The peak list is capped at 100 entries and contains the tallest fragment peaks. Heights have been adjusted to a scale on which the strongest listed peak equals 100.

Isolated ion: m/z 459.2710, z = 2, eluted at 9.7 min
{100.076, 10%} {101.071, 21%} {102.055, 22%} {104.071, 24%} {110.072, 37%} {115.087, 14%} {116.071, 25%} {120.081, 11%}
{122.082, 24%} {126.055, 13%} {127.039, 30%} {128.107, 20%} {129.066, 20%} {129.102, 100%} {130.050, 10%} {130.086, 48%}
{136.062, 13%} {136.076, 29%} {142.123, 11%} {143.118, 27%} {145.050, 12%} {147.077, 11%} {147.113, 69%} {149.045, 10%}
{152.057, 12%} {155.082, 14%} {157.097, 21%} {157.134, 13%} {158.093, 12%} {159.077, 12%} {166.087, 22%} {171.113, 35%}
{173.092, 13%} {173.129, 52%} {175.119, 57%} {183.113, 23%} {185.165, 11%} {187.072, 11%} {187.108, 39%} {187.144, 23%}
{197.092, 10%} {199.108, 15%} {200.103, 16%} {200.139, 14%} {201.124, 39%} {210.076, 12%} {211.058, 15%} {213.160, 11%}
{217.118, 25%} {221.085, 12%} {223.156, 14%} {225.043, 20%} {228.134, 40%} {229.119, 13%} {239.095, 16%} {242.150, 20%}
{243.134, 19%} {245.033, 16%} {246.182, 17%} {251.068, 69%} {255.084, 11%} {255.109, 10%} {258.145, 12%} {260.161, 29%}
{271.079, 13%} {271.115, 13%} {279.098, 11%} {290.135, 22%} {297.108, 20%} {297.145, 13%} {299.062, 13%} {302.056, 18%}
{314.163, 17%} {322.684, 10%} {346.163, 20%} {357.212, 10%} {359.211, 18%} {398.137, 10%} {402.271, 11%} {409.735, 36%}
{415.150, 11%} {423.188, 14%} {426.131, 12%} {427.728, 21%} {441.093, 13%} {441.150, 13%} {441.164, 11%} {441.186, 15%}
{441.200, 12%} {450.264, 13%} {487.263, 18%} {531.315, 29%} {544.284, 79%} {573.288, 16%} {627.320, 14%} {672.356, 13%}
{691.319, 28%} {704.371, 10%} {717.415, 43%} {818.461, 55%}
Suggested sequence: VTK[Carboxymethyl]EGVVK, probability 75%
Annotated peaks:
* 102.055 = immonium E
* 129.102 = y1-H2O
* 130.086 = y1-NH3
* 147.113 = y1
* 173.129 = a2
* 183.113 = b2-H2O
* 201.124 = b2
* 246.182 = y2
* 359.211 = y6(2+)
* 402.271 = y4
* 409.735 = y7(2+)
* 450.264 = prec-H2O(2+)
* 531.315 = y5
* 573.288 = b5
* 672.356 = b6
* 717.415 = y6
* 818.461 = y7

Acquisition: Experimental condition: material: painting ground layer (canvas). The proteins underwent trypsin digestion. Spectra from Q Exactive HF, fragmentation method HCD.